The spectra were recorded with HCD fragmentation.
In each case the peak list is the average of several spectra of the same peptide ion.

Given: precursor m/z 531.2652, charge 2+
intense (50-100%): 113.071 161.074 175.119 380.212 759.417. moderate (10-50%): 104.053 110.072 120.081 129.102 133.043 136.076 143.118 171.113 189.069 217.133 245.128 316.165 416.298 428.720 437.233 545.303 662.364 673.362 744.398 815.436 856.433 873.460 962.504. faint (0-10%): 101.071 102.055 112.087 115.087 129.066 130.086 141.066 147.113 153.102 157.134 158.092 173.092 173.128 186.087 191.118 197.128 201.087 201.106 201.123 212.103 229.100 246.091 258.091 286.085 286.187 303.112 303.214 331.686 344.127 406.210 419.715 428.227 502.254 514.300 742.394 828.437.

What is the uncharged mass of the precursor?
Using (m/z − 1.00728) × 2, the mass is 1060.516 Da.

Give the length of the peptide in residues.
Its length is 9 residues.

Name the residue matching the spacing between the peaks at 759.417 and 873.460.
That is a gap of 114.043, so it matches asparagine (N) (residue mass 114.043).

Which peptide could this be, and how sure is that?
#1 GMNPMDLKR [0.99]

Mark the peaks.
imm(M)	104.053
imm(R-NH3)	112.087
y1-NH3	158.092
a2	161.074
y1	175.119
b2	189.069
int(PM-CO)	201.106
int(NP)	212.103
int(PM)	229.100
int(MN)	246.091
b3-NH3	286.085
y2-NH3	286.187
b3	303.112
y2	303.214
y5++	331.686
int(PMD)	344.127
y6++	380.212
y3	416.298
y7-H2O++	428.227
y7-NH3++	428.720
y7++	437.233
y4-NH3	514.300
y5	662.364
y6-NH3	742.394
y6	759.417
y7-NH3	856.433
y7	873.460

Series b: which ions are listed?
b2 and b3.